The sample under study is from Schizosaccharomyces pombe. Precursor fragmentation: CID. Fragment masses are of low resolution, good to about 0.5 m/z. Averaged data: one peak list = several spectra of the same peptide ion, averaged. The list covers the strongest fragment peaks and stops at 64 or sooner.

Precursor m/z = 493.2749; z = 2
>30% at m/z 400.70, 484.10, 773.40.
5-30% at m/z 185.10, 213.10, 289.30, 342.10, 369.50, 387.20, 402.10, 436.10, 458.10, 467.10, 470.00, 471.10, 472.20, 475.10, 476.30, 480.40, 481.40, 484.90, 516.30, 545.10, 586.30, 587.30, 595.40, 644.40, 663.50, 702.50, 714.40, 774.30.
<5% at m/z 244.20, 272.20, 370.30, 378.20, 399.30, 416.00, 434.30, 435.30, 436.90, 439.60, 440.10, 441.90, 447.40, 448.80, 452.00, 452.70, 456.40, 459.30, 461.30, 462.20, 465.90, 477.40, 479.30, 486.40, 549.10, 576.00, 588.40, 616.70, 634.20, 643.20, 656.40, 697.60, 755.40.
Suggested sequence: LVEGANINR
How sure: very strong
PTMs: none
Monoisotopic mass: 984.5352 Da
Source protein: Kinesin-like protein 6 (klp6, O59751)
Taxon: Schizosaccharomyces pombe
Stretches of unproven order: L1-V2, N6-I7, N8-R9
Assignments: 185.10 (a2) | 213.10 (b2) | 289.30 (y2) | 387.20 (y7^2) | 399.30 (b4) | 484.10 (precursor-H2O^2) | 516.30 (y4) | 587.30 (y5) | 644.40 (y6) | 755.40 (y7-H2O) | 773.40 (y7) | 774.30 (y7 iso1)